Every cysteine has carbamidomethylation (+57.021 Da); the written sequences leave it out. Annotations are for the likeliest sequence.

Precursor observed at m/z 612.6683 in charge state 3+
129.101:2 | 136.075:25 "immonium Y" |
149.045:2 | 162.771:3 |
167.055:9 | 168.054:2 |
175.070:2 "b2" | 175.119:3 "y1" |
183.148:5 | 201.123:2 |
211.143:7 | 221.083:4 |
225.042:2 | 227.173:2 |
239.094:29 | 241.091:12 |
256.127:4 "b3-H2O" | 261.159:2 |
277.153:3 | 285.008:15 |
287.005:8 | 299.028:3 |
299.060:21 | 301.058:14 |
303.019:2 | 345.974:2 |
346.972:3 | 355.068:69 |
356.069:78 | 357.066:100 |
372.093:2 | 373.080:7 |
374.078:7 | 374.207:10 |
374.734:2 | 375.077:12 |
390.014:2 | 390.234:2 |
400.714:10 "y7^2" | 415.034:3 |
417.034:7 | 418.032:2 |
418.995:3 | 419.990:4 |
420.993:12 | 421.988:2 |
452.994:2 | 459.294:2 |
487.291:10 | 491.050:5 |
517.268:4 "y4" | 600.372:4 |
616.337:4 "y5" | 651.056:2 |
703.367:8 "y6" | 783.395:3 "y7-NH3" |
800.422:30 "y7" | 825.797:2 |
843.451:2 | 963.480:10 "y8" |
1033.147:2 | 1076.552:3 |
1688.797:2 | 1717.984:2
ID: SSVPLYLIYPSVENVR
Confidence: probable
Competing matches: none
Chemical formula: C85H134N20O25
Calculated mass: 1834.9829 Da
Cleavages seen: 7 of 15
Protein's organism: Homo sapiens
Observed mass: 1834.983 Da
Residues whose order the peaks leave open: V3-I8, E13-V15

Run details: This one is from Homo sapiens. The study examines PRMT5, a symmetric arginine dimethyltransferase, and its interacting nuclear and mitochondrial proteins in human cells, and evaluates arginine methylation of these partners. Conditions of this sample: treatment: untreated. Proteolytic enzyme: trypsin. For these measurements the instrument was Orbitrap Exploris 240 and fragmentation was done by HCD.